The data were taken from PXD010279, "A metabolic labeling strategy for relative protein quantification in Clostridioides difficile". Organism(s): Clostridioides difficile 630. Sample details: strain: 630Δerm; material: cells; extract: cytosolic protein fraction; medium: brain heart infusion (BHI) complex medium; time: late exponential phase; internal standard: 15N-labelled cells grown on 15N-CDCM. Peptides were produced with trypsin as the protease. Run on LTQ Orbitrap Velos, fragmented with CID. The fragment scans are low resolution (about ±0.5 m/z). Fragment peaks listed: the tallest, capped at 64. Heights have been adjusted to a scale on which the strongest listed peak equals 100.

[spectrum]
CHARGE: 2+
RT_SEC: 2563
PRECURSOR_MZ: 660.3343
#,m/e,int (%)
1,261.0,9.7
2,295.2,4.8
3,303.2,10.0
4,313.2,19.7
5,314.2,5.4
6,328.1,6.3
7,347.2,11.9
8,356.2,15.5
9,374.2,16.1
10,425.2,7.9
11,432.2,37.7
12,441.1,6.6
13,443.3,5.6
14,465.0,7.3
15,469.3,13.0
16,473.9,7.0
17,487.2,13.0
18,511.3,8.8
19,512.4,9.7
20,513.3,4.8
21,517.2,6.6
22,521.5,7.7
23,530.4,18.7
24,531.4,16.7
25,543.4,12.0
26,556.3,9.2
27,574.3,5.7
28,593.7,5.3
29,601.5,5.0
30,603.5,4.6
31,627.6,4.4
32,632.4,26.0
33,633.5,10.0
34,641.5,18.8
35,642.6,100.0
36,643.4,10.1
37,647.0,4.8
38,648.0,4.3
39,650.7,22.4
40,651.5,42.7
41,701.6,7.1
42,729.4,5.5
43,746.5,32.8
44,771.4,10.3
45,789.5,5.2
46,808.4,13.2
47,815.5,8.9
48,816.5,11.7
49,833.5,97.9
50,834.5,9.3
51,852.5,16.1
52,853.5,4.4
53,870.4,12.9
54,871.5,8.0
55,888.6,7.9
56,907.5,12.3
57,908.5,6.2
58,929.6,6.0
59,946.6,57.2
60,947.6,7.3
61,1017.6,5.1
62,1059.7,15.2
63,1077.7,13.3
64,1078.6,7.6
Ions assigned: 261.0 b2, 303.2 y2, 356.2 b3-H2O, 374.2 b3, 432.2 y3, 469.3 b4-H2O, 473.9 y8 2+, 487.2 b4, 530.4 y9 2+, 531.4 y4, 556.3 b5-H2O, 574.3 b5, 632.4 y5, 633.5 y5 13C, 651.5 precursor-H2O 2+, 729.4 y6-NH3, 746.5 y6, 771.4 b7-H2O, 789.5 b7, 815.5 y7-H2O, 816.5 y7-NH3, 833.5 y7, 834.5 y7 13C, 870.4 b8-H2O, 888.6 b8, 929.6 y8-NH3, 946.6 y8, 947.6 y8 13C, 1017.6 b9, 1059.7 y9
Candidate peptides:
1) EMILSNTVEQR	99%
Elemental formula: C54H94N16O20S
Calculated monoisotopic mass: 1318.6551 Da
Intensity explained: 58%
Protein: Pyruvate, phosphate dikinase (ppdK, Q181Z4)
Protein positions: 578-588
Protein's organism: Clostridioides difficile